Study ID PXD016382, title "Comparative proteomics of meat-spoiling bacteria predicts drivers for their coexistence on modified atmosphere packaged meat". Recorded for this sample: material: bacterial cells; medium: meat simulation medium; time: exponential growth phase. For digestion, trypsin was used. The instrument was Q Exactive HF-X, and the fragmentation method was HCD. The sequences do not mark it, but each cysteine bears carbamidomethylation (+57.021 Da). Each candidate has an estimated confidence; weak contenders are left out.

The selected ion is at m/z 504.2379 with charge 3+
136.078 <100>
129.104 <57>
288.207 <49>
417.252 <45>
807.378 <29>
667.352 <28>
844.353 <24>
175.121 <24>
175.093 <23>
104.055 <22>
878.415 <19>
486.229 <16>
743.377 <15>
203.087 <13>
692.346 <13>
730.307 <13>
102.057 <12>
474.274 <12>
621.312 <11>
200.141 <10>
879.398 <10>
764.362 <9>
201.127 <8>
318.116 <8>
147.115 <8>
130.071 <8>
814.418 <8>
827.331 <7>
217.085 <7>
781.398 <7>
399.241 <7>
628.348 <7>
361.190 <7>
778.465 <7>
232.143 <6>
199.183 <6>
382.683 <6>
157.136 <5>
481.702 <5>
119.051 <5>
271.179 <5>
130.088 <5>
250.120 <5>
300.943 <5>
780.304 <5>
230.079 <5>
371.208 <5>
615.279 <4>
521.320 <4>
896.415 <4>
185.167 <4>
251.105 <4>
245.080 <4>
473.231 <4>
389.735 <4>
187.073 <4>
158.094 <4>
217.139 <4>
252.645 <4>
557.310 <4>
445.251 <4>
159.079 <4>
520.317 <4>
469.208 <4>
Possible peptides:
1. AKGNDEDNYSELR - 0.98
Elemental formula: C61H95N19O26
Calculated mass: 1509.6696 Da
Error: +14.7 ppm
Bonds covered: 9 of 12
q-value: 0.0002
Source protein: Probable transcriptional regulatory protein RAK27_11645 (RAK27_11645, A0AAW9K3K2)
Residues the ladder does not order: A1-K2, G3-N4, D5-E6
Annotated peaks: 175.121 y1 | 288.207 y2 | 417.252 y3 | 252.645 y4^2 | 667.352 y5 | 781.398 y6 | 896.415 y7 | 200.141 b2 | 371.208 b4 | 615.279 b6 | 730.307 b7 | 844.353 b8 | 158.094 y1-NH3 | 271.179 y2-NH3 | 399.241 y3-H2O | 764.362 y6-NH3 | 382.683 y6-NH3^2 | 878.415 y7-H2O | 879.398 y7-NH3 | 469.208 b5-NH3 | 827.331 b8-NH3 | 217.085 int(SE) | 230.079 int(ND) | 245.080 int(DE) | 251.105 int(YS) | 102.057 immonium E | 136.078 immonium Y
Likely co-fragmented peptide: MADAM[+15.9949]IEGR, 2+, precursor 505.23. Ions: 203.087 b2 | 232.143 y2 | 318.116 b3 | 361.190 y3 | 474.274 y4 | 621.312 y5 | 692.346 y6 | 807.378 y7